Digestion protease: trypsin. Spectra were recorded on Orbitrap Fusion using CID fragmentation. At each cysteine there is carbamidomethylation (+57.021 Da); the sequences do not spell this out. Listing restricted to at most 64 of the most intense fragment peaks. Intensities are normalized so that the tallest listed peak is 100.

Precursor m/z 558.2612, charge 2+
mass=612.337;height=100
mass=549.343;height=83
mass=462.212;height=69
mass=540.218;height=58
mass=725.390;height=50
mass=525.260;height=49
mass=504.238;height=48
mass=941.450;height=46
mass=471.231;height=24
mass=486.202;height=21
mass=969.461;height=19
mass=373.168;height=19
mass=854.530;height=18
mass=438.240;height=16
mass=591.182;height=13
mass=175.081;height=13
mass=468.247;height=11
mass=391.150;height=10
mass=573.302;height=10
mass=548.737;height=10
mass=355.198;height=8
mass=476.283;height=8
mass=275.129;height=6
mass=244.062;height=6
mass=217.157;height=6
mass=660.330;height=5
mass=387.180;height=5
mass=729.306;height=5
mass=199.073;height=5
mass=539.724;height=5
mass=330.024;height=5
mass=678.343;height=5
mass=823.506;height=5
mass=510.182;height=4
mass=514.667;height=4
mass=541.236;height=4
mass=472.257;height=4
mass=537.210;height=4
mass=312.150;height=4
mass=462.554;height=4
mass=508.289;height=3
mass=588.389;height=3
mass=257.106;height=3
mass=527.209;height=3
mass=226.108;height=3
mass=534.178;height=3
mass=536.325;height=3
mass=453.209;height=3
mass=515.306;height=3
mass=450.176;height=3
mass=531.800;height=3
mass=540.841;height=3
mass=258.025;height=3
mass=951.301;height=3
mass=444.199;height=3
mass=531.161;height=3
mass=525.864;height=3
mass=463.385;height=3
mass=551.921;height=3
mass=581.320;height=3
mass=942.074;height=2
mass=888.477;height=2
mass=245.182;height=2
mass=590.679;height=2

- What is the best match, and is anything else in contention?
  SSSELSSYQK
Estimated confidence: confident, 99%

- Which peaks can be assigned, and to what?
  - 391.150: b4+
- 438.240: y3+
- 471.231: y8++
- 504.238: b5+
- 525.260: y4+
- 725.390: y6+
- 941.450: y8+
- 969.461: b9+

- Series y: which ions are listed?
  y3, y4, y6 and y8.